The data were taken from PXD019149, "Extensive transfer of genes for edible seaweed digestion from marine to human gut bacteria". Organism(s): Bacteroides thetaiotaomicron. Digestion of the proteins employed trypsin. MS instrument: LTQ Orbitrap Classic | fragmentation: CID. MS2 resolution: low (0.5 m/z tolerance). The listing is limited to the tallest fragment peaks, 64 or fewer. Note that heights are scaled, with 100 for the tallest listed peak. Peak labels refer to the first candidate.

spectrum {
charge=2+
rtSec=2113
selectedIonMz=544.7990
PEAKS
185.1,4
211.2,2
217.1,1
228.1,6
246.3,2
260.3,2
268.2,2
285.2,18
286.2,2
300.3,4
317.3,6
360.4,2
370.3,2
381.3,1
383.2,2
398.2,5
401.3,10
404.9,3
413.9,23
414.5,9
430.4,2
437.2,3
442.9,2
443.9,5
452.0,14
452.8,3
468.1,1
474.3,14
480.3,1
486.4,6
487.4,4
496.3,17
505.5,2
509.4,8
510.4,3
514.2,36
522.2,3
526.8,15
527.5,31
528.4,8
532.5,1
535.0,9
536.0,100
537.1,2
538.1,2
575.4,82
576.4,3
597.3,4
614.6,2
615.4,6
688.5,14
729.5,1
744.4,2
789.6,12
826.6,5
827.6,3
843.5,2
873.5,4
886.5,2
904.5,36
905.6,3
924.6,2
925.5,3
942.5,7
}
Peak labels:
474.3 y4
575.4 y5
688.5 y6
789.6 y7
904.5 y8
509.4 y9++
185.1 b2
300.3 b3
401.3 b4
514.2 b5
615.4 b6
843.5 b8
942.5 b9
496.3 b5-H2O
597.3 b6-H2O
826.6 b8-NH3
924.6 b9-H2O
925.5 b9-NH3
486.4 a5
536.0 parent-H2O++
576.4 y5 M+1
827.6 b8-NH3 M+1
905.6 y8 M+1
Top candidate: ALDTITNNVK, 99%
PTMs: none | Elemental formula: C46H81N13O17 | Calculated monoisotopic mass: 1087.5873 Da